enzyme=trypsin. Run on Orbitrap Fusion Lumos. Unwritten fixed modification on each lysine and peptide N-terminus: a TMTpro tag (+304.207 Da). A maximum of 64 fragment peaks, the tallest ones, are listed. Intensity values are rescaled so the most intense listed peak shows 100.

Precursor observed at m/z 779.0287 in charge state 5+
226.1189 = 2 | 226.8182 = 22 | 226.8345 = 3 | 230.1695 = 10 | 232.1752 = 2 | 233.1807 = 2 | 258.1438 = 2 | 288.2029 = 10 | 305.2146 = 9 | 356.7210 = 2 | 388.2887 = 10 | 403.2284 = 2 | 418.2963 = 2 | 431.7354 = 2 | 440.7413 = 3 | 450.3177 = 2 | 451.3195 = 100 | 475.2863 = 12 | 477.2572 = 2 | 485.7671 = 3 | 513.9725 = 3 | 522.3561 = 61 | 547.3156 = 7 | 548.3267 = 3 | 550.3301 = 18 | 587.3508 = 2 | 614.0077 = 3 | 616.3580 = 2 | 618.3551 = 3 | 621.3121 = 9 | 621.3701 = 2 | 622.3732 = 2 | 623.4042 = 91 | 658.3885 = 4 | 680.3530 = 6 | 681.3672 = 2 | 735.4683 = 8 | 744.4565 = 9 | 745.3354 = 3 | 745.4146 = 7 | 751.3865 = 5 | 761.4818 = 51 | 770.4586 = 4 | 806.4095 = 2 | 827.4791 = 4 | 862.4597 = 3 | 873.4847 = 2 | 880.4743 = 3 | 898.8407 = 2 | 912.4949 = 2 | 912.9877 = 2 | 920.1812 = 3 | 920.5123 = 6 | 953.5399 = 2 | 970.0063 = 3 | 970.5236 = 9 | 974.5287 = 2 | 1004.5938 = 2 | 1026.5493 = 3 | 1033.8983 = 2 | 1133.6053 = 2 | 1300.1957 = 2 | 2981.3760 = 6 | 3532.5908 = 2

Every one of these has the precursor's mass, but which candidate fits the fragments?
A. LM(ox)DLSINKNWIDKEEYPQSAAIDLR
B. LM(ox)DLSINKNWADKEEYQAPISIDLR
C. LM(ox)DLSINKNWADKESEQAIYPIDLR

Choice A, LM(ox)DLSINKNWIDKEEYPQSAAIDLR. b and y ions matched to peaks: 20 for A, 9 for B and 9 for C.

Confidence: very strong
Identified fragments: y2 = 288.2029, y3 = 403.2284, y5 = 587.3508, y6 = 658.3885, y7 = 745.4146, y8 = 873.4847, y9 = 970.5236, y9++ = 485.7671, y10 = 1133.6053, y13++ = 912.4949, y14++ = 970.0063, y15++ = 1026.5493, b1 = 418.2963, b3 = 680.3530, b5 = 880.4743, b8++ = 770.4586, b9++ = 827.4791, b10++ = 920.5123, b15+++ = 920.1812, b16+++ = 974.5287, y9-NH3++ = 477.2572, b2-H2O = 547.3156, b3-CH4SO = 616.3580, b5-H2O = 862.4597, tag ion = 305.2146